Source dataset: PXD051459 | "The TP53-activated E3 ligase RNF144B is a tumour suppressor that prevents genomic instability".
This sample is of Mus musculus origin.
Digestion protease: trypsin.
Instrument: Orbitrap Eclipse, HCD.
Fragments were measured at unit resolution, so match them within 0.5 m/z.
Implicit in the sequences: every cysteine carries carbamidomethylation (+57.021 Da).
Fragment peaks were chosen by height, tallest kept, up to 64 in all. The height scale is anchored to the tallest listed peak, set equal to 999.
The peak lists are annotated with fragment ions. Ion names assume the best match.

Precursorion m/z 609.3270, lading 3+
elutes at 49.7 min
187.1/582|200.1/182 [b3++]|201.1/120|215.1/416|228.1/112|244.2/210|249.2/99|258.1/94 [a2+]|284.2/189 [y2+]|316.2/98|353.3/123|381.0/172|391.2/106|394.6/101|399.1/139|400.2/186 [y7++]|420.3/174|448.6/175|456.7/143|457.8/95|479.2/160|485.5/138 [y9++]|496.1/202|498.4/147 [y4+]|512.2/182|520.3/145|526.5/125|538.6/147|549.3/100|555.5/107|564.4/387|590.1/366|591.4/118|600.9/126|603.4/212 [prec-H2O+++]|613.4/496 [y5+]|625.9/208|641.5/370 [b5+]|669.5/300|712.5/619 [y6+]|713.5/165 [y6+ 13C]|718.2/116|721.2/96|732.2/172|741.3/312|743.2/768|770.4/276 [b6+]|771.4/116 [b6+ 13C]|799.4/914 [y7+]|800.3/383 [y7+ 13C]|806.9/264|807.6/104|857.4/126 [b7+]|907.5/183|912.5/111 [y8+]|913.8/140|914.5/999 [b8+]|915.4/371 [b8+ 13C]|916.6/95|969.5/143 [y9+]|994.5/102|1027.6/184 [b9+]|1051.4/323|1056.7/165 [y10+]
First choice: RELLEESGLSVDTLHK
Reliability: 99%
PTMs: none; Theoretical neutral mass: 1824.9581 Da; Precursor error: +0.6 ppm; Cleavages seen: 10 of 15; From protein: Oxidized purine nucleoside triphosphate hydrolase (Nudt1, P53368); Location: 51-66; Taxon: Mus musculus; Neutral mass: 1824.959 Da